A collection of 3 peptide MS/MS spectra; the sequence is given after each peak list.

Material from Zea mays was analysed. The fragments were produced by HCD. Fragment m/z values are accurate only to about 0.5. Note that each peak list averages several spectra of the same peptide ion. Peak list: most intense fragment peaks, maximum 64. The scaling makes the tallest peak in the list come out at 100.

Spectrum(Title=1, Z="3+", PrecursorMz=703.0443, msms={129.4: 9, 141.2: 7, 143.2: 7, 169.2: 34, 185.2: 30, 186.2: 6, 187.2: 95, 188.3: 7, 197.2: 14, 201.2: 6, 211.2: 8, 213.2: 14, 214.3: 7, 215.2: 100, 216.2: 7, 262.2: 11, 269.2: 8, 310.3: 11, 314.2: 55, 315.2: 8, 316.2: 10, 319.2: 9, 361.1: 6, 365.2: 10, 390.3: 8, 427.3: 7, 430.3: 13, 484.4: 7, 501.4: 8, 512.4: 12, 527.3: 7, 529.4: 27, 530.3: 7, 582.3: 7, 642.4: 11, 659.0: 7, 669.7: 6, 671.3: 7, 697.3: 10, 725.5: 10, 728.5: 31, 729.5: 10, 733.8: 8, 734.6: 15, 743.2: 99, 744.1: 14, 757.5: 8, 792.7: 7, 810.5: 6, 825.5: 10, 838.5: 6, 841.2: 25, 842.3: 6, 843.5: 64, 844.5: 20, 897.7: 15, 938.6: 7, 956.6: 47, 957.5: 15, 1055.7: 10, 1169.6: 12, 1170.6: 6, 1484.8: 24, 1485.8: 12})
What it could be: {"TLVLPVPAFNVIN[Deamidated]GGSHAGN[Deamidated]K": 0.99}
Elemental formula: C95H151N25O29
Calculated monoisotopic mass: 2106.1110 Da
Identified fragments:
y2+ +N[Deamidated]K	262.2
y3+ +G	319.2
y4+ +A	390.3
y5+ +H	527.3
y7+ +GS	671.3
y8+ +G	728.5
y9+ +N[Deamidated]	843.5
y10+ +I	956.6
y11+ +V	1055.7
y12+ +N	1169.6
y13++ +F	659.0
y15+ +PA	1484.8
y15++	743.2
y16++ +V	792.7
y17++ +P	841.2
y18++ +L	897.7
y20+++ +LV	669.7
b2+ +TL	215.2
b3+ +V	314.2
b4+ +L	427.3
y9-H2O+	825.5
b2-H2O+	197.2
a2+	187.2
precursor-H2O+++	697.3
y8+ 13C	729.5
y9+ 13C	844.5
y10+ 13C	957.5
y12+ 13C	1170.6
y15+ 13C	1485.8

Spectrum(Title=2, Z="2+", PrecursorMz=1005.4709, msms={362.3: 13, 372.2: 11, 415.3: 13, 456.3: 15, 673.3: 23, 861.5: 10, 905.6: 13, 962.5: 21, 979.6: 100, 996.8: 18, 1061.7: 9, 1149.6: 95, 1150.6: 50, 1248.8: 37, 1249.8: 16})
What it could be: {"SLMDDEAVAVGGANHSHATK": 0.90}
Elemental formula: C82H132N26O31S
Calculated monoisotopic mass: 2008.9273 Da
Identified fragments:
y4+	456.3
y10+	979.6
y12+ +AV	1149.6
y13+ +V	1248.8
b8+	861.5
y11-NH3+	1061.7
b6-H2O+	673.3
y18++ or y9-NH3+	905.6
precursor-H2O++	996.8
y12+ 13C	1150.6
y13+ 13C	1249.8

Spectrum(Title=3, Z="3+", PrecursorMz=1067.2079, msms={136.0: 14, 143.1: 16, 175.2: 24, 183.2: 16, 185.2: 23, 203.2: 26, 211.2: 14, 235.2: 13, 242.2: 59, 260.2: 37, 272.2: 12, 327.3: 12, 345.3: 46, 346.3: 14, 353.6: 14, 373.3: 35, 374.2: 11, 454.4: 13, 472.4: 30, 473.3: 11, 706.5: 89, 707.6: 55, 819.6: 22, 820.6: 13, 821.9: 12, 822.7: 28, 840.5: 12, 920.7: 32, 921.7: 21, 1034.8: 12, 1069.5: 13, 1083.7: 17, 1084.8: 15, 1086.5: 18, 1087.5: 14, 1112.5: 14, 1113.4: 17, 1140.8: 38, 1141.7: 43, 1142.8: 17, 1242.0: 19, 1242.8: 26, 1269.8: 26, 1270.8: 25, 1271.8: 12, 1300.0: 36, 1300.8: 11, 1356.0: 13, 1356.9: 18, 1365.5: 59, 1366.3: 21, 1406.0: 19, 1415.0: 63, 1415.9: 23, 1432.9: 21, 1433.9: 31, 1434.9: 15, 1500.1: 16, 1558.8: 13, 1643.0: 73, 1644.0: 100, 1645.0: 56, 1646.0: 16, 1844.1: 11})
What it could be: {"TTGIVMDSGDGVSHTVPIYEGYTLPHAILR": 0.99}
Elemental formula: C142H223N37O45S
Calculated monoisotopic mass: 3198.6019 Da
Identified fragments:
y6+	706.5
y7+ +L	819.6
y8+ +T	920.7
y9+ +Y	1083.7
y10+ +G	1140.8
y11+ +E	1269.8
y12+ +Y	1432.9
y14+ +PI	1643.0
y20++	1112.5
y23++ +SGD	1242.0
b2+ +TT	203.2
b3+ +G	260.2
b4+ +I	373.3
b2-H2O+	185.2
b3-H2O+	242.2
a4+	345.3
y1+ or a2+	175.2
b5-H2O+ or y4-H2O+	454.4
y4+ or b5+	472.4
b26-H2O++ or y25-H2O++	1356.0
b4+ 13C	374.2
y7+ 13C	820.6
y8+ 13C	921.7
y11+ 13C	1270.8